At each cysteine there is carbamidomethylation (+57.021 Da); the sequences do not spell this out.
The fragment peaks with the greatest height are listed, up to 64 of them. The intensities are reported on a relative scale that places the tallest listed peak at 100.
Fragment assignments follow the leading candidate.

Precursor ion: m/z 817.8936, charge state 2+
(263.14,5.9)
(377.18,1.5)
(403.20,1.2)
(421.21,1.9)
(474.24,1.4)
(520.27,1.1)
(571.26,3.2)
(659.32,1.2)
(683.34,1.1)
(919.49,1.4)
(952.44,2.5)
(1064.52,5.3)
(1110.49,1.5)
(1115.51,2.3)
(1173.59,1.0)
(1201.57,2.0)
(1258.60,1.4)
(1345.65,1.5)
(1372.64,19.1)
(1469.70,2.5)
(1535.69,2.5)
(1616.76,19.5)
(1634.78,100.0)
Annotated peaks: 377.18: y3; 571.26: y5; 952.44: y8; 1115.51: y9; 1535.69: y13; 263.14: b2; 421.21: b4; 520.27: b5; 683.34: b6; 1064.52: b9; 1201.57: b10; 1258.60: b11; 1372.64: b12; 1469.70: b13; 403.20: b4-18; 1173.59: a10; 1634.78: prec
Sequences that fit:
1. VYGTVYHMIHGNPF, confident
Modified residues: none | Formula: C77H107N19O19S | Calculated mass: 1633.7711 Da | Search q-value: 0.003 | From protein: Glycine N-acyltransferase (Glyat, Q91XE0) | Residues: 28-41 | Residues whose order the peaks leave open: G3-T4, H7-I9

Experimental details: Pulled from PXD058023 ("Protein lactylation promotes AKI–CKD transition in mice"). The origin of the sample is Mus musculus. Recorded for this sample: material: kidney. For digestion, trypsin was used. The measurements were made on timsTOF Pro. Where isotope peaks gave a fragment's charge, it was converted to its singly charged m/z.